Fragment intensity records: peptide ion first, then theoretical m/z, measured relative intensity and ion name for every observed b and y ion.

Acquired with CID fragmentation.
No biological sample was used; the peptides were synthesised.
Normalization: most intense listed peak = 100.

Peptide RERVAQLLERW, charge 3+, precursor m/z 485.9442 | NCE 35
* 548.317 : 100 [b9++]
* 603.325 : 38 [y4]
* 361.198 : 31 [y2]
* 427.254 : 23 [b7++]
* 626.368 : 23 [b10++]
* 585.841 : 15 [y9++]
* 716.409 : 15 [y5]
* 370.712 : 8 [b6++]
* 650.362 : 8 [y10++]

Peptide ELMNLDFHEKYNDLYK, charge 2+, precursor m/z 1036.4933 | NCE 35
* 1356.658 : 100 [y10]
* 971.972 : 89 [y15++]
* 963.441 : 78 [b15++]
* 1209.590 : 59 [y9]
* 943.488 : 56 [y7]
* 1471.685 : 56 [y11]
* 815.393 : 44 [y6]
* 849.910 : 44 [y13++]
* 1129.498 : 44 [b9]
* 1072.531 : 41 [y8]
* 1649.726 : 41 [b13]
* 423.260 : 37 [y3]
* 915.430 : 33 [y14++]
* 1000.456 : 33 [b8]
* 678.833 : 26 [y10++]
* 1762.811 : 26 [b14]
* 716.328 : 22 [b6]
* 1257.593 : 22 [b10]
* 652.330 : 19 [y5]
* 881.909 : 19 [b14++]
* 310.176 : 15 [y2]
* 538.287 : 15 [y4]
* 792.888 : 11 [y12++]
* 1420.657 : 11 [b11]
* 1534.699 : 11 [b12]
* 1584.769 : 11 [y12]
* 601.301 : 7 [b5]
* 736.346 : 7 [y11++]
* 767.853 : 7 [b12++]
* 825.367 : 7 [b13++]
* 863.397 : 7 [b7]
* 1698.812 : 7 [y13]
* 488.217 : 4 [b4]

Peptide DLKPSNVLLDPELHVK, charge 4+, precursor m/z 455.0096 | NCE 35
* 532.311 : 100 [y9++]
* 475.769 : 77 [y8++]
* 530.307 : 77 [y14+++]
* 377.708 : 45 [b7++]
* 655.341 : 39 [b6]
* 355.210 : 32 [y9+++]
* 361.713 : 32 [y6++]
* 754.409 : 27 [b7]
* 434.250 : 25 [b8++]
* 581.845 : 23 [y10++]
* 419.227 : 22 [y7++]
* 229.118 : 11 [b2]
* 388.233 : 11 [y10+++]
* 722.420 : 10 [y6]
* 548.306 : 8 [b10++]
* 328.174 : 7 [b6++]
* 524.619 : 6 [b14+++]
* 227.637 : 4 [b4++]
* 317.515 : 4 [y8+++]
* 426.247 : 3 [y11+++]
* 490.792 : 3 [b9++]
* 625.367 : 3 [y5]
* 837.446 : 3 [y7]
* 357.213 : 2 [b3]
* 383.240 : 2 [y3]
* 487.608 : 2 [y13+++]
* 541.298 : 2 [b5]
* 638.867 : 2 [y11++]
* 867.493 : 2 [b8]
* 496.324 : 1 [y4]
* 596.832 : 1 [b11++]

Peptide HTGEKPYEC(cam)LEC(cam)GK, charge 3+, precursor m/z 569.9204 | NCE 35
* 735.324 : 100 [y12++]
* 785.847 : 100 [y13++]
* 551.735 : 50 [b9++]
* 781.324 : 33 [b13++]
* 364.165 : 25 [y3]
* 553.273 : 25 [b5]
* 766.322 : 25 [y6]
* 239.114 : 17 [b2]
* 493.208 : 17 [y4]
* 578.244 : 17 [y9++]
* 642.292 : 17 [y10++]
* 895.365 : 17 [y7]
* 1155.481 : 17 [y9]
* 407.198 : 8 [b7++]
* 529.718 : 8 [y8++]
* 606.292 : 8 [y5]
* 672.798 : 8 [b11++]

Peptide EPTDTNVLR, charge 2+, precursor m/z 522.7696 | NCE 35
* 288.203 : 100 [y2]
* 501.314 : 48 [y4]
* 602.362 : 43 [y5]
* 409.722 : 37 [y7++]
* 175.119 : 26 [y1]
* 387.271 : 24 [y3]
* 717.389 : 20 [y6]
* 818.437 : 13 [y7]
* 458.248 : 1 [y8++]

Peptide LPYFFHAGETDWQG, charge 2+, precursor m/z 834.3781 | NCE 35
* 796.862 : 100 [b13++]
* 777.836 : 56 [y13++]
* 729.310 : 25 [y12++]
* 1278.579 : 23 [b11]
* 732.833 : 21 [b12++]
* 1464.658 : 21 [b12]
* 1062.504 : 14 [b9]
* 639.793 : 8 [b11++]
* 668.344 : 8 [b5]
* 1294.549 : 8 [y11]
* 876.440 : 7 [b7]
* 1163.552 : 7 [b10]
* 1000.412 : 6 [y9]
* 1147.480 : 5 [y10]
* 390.177 : 4 [y3]
* 735.294 : 4 [y6]
* 863.353 : 4 [y8]
* 505.204 : 3 [y4]
* 521.276 : 3 [b4]
* 582.280 : 3 [b10++]
* 606.252 : 3 [y5]
* 792.316 : 3 [y7]
* 933.462 : 3 [b8]
* 1457.612 : 3 [y12]
* 374.207 : 2 [b3]
* 467.235 : 2 [b8++]
* 574.244 : 2 [y10++]
* 531.756 : 1 [b9++]
* 647.778 : 1 [y11++]

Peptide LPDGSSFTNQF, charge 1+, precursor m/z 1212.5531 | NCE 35
* 1047.474 : 100 [b10]
* 1099.469 : 55 [y10]
* 919.416 : 50 [b9]
* 656.304 : 26 [y5]
* 1002.416 : 19 [y9]
* 704.325 : 18 [b7]
* 805.373 : 18 [b8]
* 743.336 : 12 [y6]
* 887.389 : 12 [y8]
* 557.257 : 8 [b6]
* 830.368 : 6 [y7]
* 408.188 : 5 [y3]
* 470.225 : 5 [b5]
* 509.235 : 5 [y4]
* 383.193 : 2 [b4]

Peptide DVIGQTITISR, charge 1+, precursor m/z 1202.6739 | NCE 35
* 1087.647 : 100 [y10]
* 614.314 : 3 [b6]
* 875.495 : 3 [y8]
* 988.579 : 3 [y9]
* 476.283 : 2 [y4]
* 589.367 : 2 [y5]
* 690.414 : 2 [y6]
* 818.473 : 2 [y7]
* 513.267 : 1 [b5]

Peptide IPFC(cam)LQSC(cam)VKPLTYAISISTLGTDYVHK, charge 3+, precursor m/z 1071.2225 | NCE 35
* 1120.563 : 100 [y10]
* 819.400 : 94 [y7]
* 1033.531 : 59 [y9]
* 1320.679 : 58 [y12]
* 1233.647 : 45 [y11]
* 932.484 : 39 [y8]
* 1105.517 : 33 [b9]
* 946.494 : 25 [b16++]
* 546.303 : 23 [y4]
* 889.952 : 23 [b15++]
* 762.378 : 20 [y6]
* 1433.763 : 20 [y13]
* 990.010 : 19 [b17++]
* 1333.682 : 18 [b24++]
* 1054.075 : 16 [y19++]
* 1533.277 : 16 [b27++]
* 759.386 : 14 [b6]
* 1504.801 : 12 [y14]
* 1046.552 : 11 [b18++]
* 1183.625 : 11 [y21++]
* 1227.141 : 10 [y22++]
* 661.330 : 9 [y5]
* 846.418 : 9 [b7]
* 1197.134 : 9 [b21++]
* 518.243 : 8 [b4]
* 834.436 : 8 [y15++]
* 1006.448 : 8 [b8]
* 1103.609 : 8 [y20++]
* 1347.712 : 8 [y24++]
* 1464.748 : 8 [b26++]
* 1778.897 : 7 [b15]
* 631.327 : 6 [b5]
* 1140.592 : 6 [b20++]
* 1291.170 : 6 [y23++]
* 660.843 : 5 [y12++]
* 854.433 : 5 [b14++]
* 941.501 : 5 [y17++]
* 1427.728 : 5 [y25++]
* 1443.749 : 5 [b12]
* 1667.864 : 5 [y15]
* 772.902 : 4 [b13++]
* 1979.048 : 4 [y18]
* 717.385 : 3 [y13++]
* 722.378 : 3 [b12++]
* 1090.068 : 3 [b19++]
* 1225.645 : 3 [b22++]
* 1330.665 : 3 [b11]
* 1415.214 : 3 [b25++]
* 1501.262 : 3 [y26++]
* 1891.981 : 3 [b16]
* 358.213 : 2 [b3]
* 383.240 : 2 [y3]
* 410.203 : 2 [y7++]
* 466.745 : 2 [y8++]
* 517.269 : 2 [y9++]
* 560.785 : 2 [y10++]
* 665.836 : 2 [b11++]
* 752.904 : 2 [y14++]
* 884.959 : 2 [y16++]
* 1276.169 : 2 [b23++]
* 1544.796 : 2 [b13]
* 1549.788 : 2 [y27++]
* 1707.860 : 2 [b14]
* 1768.912 : 2 [y16]
* 617.310 : 1 [b10++]

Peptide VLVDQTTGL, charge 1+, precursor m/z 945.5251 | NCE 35
* 757.409 : 100 [b7]
* 814.430 : 91 [b8]
* 656.361 : 82 [b6]
* 555.314 : 61 [b5]
* 634.304 : 44 [y6]
* 733.373 : 44 [y7]
* 519.277 : 26 [y5]
* 427.255 : 14 [b4]
* 391.219 : 11 [y4]
* 312.228 : 5 [b3]
* 846.457 : 5 [y8]
* 290.171 : 2 [y3]

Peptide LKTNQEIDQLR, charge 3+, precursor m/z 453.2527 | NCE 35
* 531.289 : 100 [y4]
* 558.786 : 36 [y9++]
* 644.373 : 36 [y5]
* 357.693 : 35 [b6++]
* 414.235 : 29 [b7++]
* 714.378 : 26 [b6]
* 322.690 : 17 [y5++]
* 622.833 : 17 [y10++]
* 416.262 : 15 [y3]
* 242.186 : 13 [b2]
* 471.748 : 13 [b8++]
* 288.203 : 8 [y2]
* 172.121 : 6 [b3++]
* 387.211 : 6 [y6++]
* 585.336 : 6 [b5]
* 773.415 : 6 [y6]
* 175.119 : 4 [y1]
* 266.148 : 4 [y4++]
* 293.171 : 4 [b5++]
* 535.777 : 4 [b9++]
* 827.462 : 4 [b7]
* 592.320 : 2 [b10++]
* 229.142 : 1 [b4++]
* 508.262 : 1 [y8++]

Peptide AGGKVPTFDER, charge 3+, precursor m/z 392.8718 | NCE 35
* 524.775 : 100 [y9++]
* 553.285 : 97 [y10++]
* 283.632 : 85 [y4++]
* 304.162 : 64 [y2]
* 566.257 : 58 [y4]
* 419.188 : 55 [y3]
* 306.179 : 45 [b7++]
* 437.227 : 33 [b9++]
* 129.066 : 27 [b2]
* 611.351 : 27 [b7]
* 175.119 : 18 [y1]
* 379.713 : 18 [b8++]
* 382.682 : 18 [y6++]
* 255.655 : 15 [b6++]
* 413.251 : 12 [b5]
* 157.595 : 6 [b4++]
* 186.087 : 6 [b3]
* 314.182 : 6 [b4]
* 432.217 : 6 [y7++]
* 496.264 : 6 [y8++]
* 510.303 : 6 [b6]
* 667.305 : 6 [y5]
* 764.357 : 6 [y6]
* 334.156 : 3 [y5++]